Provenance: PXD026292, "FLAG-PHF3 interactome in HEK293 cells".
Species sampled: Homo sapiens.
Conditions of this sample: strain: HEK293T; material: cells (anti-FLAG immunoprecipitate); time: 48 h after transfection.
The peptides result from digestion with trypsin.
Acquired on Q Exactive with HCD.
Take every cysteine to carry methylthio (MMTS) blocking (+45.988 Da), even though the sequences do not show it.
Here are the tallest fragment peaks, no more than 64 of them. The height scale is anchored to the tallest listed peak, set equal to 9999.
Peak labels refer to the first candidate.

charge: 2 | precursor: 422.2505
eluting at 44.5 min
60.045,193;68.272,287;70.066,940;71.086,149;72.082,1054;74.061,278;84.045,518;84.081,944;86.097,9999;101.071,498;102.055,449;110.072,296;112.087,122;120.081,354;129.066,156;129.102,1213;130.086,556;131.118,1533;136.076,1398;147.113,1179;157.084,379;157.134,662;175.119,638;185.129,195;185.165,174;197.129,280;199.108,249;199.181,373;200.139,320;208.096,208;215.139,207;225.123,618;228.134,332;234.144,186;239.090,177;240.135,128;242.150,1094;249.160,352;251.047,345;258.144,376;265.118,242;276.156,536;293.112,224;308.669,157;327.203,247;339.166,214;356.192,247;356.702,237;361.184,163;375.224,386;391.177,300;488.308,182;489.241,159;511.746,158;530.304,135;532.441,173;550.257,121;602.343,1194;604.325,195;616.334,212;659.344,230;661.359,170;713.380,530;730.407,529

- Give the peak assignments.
  86.10,imm. L/I
129.10,y1-H2O
147.11,y1
242.15,b2
72.08,imm. V
84.08,imm. K-NH3
225.12,b2-NH3
130.09,y1-NH3
276.16,y2
713.38,y6-NH3
730.41,y6
84.05,imm. E-H2O
101.07,imm. Q
102.06,imm. E
375.22,y3
258.14,y2-H2O
228.13,NL internal
200.14,NL-CO internal
356.19,b3
327.20,NLV internal
356.70,y6-H2O++
339.17,b3-NH3
488.31,y4

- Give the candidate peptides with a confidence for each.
  LQNLVEK
Assignment confidence: 0.99
Close rivals: none close

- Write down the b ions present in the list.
  b2 and b3.

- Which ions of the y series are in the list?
  y1, y2, y3, y4 and y6.